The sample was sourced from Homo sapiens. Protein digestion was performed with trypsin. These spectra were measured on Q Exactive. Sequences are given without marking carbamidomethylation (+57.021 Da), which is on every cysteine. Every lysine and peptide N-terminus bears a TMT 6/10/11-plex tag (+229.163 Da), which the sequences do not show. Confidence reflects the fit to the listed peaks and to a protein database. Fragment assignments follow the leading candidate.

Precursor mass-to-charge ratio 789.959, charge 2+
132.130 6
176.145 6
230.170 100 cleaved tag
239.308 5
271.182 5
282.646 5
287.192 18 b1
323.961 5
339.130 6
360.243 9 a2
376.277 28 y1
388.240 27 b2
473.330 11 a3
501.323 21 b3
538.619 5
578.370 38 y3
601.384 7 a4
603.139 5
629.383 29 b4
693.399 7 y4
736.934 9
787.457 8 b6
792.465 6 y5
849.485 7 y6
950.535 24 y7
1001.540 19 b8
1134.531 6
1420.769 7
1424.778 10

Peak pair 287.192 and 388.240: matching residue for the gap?
Between the peaks lies a gap of 101.048, matching threonine (T), for which the residue mass is 101.048.

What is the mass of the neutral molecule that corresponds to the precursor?
Mass (neutral) 1577.903 Da, computed as (m/z − 1.00728) × 2.

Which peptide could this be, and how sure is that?
GTIQTGVDTTK (confidence 99%)

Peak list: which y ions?
y1, y3, y4, y5, y6 and y7.